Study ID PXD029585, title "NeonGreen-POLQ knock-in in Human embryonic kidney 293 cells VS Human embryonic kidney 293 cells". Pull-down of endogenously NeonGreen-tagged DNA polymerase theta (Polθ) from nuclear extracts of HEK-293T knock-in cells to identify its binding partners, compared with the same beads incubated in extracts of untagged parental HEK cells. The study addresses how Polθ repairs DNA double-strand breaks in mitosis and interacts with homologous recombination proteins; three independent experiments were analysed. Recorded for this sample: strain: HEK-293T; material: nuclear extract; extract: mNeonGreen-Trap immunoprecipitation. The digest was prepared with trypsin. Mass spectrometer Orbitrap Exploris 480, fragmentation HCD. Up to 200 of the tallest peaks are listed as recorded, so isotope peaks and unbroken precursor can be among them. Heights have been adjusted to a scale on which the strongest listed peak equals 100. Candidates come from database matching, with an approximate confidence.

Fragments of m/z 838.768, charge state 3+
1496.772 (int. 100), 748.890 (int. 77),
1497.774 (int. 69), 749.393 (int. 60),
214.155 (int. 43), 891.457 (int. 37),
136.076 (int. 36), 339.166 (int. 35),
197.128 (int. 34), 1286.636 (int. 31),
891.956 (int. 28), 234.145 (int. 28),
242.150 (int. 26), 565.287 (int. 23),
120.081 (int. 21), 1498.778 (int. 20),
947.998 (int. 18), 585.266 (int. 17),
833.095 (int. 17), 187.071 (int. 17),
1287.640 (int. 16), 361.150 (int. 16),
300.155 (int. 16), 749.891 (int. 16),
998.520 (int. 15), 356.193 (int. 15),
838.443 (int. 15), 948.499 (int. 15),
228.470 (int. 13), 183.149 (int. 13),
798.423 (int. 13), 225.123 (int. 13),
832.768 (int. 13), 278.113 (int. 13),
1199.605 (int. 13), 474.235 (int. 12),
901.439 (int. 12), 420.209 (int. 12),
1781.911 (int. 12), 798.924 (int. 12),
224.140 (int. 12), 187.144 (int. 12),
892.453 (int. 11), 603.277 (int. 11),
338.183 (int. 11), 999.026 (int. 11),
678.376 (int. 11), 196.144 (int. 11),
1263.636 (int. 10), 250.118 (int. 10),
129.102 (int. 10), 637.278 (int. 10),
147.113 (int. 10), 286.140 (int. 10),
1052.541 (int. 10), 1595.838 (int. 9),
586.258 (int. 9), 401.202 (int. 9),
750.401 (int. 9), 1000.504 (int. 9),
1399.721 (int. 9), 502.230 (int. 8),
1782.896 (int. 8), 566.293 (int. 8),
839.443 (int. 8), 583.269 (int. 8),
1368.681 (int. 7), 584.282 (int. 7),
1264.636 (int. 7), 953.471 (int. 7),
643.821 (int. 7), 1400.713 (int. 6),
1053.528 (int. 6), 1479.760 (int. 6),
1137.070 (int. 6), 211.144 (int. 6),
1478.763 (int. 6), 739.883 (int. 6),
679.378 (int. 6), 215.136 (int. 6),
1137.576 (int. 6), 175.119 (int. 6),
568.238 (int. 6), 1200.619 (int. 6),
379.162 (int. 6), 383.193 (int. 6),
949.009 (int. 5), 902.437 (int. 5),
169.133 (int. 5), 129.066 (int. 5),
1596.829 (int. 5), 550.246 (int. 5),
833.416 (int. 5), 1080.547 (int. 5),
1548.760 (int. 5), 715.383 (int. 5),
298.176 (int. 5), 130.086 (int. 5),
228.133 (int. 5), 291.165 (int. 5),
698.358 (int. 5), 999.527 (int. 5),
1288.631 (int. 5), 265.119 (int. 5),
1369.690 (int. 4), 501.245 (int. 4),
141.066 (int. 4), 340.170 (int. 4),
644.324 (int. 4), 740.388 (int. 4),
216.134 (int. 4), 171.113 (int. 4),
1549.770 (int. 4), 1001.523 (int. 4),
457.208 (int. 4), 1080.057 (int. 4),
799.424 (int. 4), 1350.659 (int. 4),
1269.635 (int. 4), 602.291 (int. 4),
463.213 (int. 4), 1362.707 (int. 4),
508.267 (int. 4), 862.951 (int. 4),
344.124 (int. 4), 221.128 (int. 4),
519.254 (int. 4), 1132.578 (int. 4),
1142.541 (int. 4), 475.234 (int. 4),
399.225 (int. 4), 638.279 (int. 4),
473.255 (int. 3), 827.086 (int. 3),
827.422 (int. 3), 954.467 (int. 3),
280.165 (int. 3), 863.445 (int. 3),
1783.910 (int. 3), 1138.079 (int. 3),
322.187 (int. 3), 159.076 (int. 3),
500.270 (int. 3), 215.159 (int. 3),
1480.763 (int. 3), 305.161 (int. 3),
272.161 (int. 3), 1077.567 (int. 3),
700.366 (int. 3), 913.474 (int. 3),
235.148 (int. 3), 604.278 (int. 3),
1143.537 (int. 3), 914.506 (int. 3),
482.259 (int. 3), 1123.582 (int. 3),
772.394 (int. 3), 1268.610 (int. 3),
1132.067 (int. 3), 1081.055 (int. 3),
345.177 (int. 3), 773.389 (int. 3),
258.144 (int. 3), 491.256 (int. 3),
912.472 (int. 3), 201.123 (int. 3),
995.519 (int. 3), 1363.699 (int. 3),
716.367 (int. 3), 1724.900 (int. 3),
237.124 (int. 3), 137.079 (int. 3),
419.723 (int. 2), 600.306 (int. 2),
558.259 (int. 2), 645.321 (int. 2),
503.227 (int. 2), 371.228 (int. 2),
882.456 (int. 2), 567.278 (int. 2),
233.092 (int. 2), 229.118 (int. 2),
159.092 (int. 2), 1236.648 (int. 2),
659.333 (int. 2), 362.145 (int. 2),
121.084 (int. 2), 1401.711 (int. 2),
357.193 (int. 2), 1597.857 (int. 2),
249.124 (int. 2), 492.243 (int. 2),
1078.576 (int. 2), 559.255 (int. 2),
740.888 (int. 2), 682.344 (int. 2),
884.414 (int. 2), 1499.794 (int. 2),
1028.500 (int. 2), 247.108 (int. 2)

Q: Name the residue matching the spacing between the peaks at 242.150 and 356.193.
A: Delta = 114.043; match: asparagine (N) (residue mass 114.043).

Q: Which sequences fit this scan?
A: QLNYTIGEVPISFVDRVYGESK
Certainty: confident

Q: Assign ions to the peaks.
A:
m/z 120.081: Imm-F
m/z 121.084: Imm-F isotope
m/z 129.102: y1-H2O
m/z 130.086: y1-NH3
m/z 136.076: Imm-Y
m/z 137.079: Imm-Y isotope
m/z 147.113: y1
m/z 159.076: internal GE-CO
m/z 169.133: internal VP-CO
m/z 171.113: internal IG
m/z 183.149: internal PI-CO
m/z 187.071: internal GE
m/z 197.128: internal VP
m/z 201.123: internal IS
m/z 211.144: internal PI
m/z 214.155: a2
m/z 215.159: a2 isotope
m/z 216.134: y2-H2O
m/z 224.140: b2-H2O
m/z 225.123: b2-NH3
m/z 228.133: internal LN
m/z 229.118: internal EV
m/z 234.145: y2
m/z 235.148: y2 isotope
m/z 237.124: internal YT-CO
m/z 242.150: b2
m/z 247.108: internal YT-H2O
m/z 250.118: internal NY-CO
m/z 265.119: internal YT
m/z 272.161: internal TIG
m/z 278.113: internal NY
m/z 280.165: internal PIS-H2O
m/z 286.140: internal GEV
m/z 298.176: internal PIS
m/z 300.155: internal IGE
m/z 338.183: b3-H2O
m/z 339.166: b3-NH3
m/z 340.170: b3-NH3 isotope
m/z 345.177: y3-H2O
m/z 356.193: b3
m/z 357.193: b3 isotope
m/z 361.150: internal NYT-H2O
m/z 379.162: internal NYT
m/z 383.193: internal GEVP
m/z 399.225: internal IGEV
m/z 401.202: internal TIGE
m/z 419.723: y7(2+)
m/z 420.209: y4
m/z 492.243: internal LNYT
m/z 501.245: b4-H2O
m/z 502.230: b4-NH3
m/z 519.254: b4
m/z 583.269: y5
m/z 600.306: y10(2+)
m/z 602.291: b5-H2O
m/z 603.277: b5-NH3
m/z 604.278: b5-NH3 isotope
m/z 643.821: y11(2+)
m/z 644.324: y11(2+) isotope
m/z 682.344: y6
m/z 700.366: y12(2+)
m/z 715.383: b6-H2O
m/z 716.367: b6-NH3
m/z 739.883: y13-H2O(2+)
m/z 740.388: y13-H2O(2+) isotope
m/z 740.888: y13-H2O(2+) 2nd isotope
m/z 748.890: y13(2+)
m/z 749.393: y13(2+) isotope
m/z 749.891: y13(2+) 2nd isotope
m/z 772.394: b7-H2O
m/z 798.423: y14(2+)
m/z 798.924: y14(2+) isotope
m/z 799.424: y14(2+) 2nd isotope
m/z 832.768: prec-H2O(3+)
m/z 833.095: prec-H2O(3+) isotope
m/z 862.951: y15(2+)
m/z 863.445: y15(2+) isotope
m/z 882.456: y16-H2O(2+)
m/z 891.457: y16(2+)
m/z 891.956: y16(2+) isotope
m/z 892.453: y16(2+) 2nd isotope
m/z 901.439: b8-H2O
m/z 902.437: b8-H2O isotope
m/z 947.998: y17(2+)
m/z 948.499: y17(2+) isotope
m/z 949.009: y17(2+) 2nd isotope
m/z 953.471: y8
m/z 954.467: y8 isotope
m/z 998.520: y18(2+)
m/z 999.026: y18(2+) isotope
m/z 999.527: y18(2+) 2nd isotope
m/z 1000.504: b9-H2O
m/z 1052.541: y9
m/z 1080.057: y19(2+)
m/z 1132.067: b20-H2O(2+)
m/z 1132.578: b20-H2O(2+) isotope
m/z 1137.070: y20(2+)
m/z 1137.576: y20(2+) isotope
m/z 1138.079: y20(2+) 2nd isotope
m/z 1199.605: y10
m/z 1200.619: y10 isotope
m/z 1286.636: y11
m/z 1287.640: y11 isotope
m/z 1399.721: y12
m/z 1400.713: y12 isotope
m/z 1401.711: y12 2nd isotope
m/z 1478.763: y13-H2O
m/z 1479.760: y13-NH3
m/z 1480.763: y13-NH3 isotope
m/z 1496.772: y13
m/z 1497.774: y13 isotope
m/z 1498.778: y13 2nd isotope
m/z 1499.794: y13 3rd isotope
m/z 1595.838: y14
m/z 1596.829: y14 isotope
m/z 1781.911: y16

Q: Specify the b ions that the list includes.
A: b2, b3 and b4.

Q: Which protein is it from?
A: Dolichol-phosphate mannosyltransferase subunit 1 (DPM1, O60762), residues 219 to 240.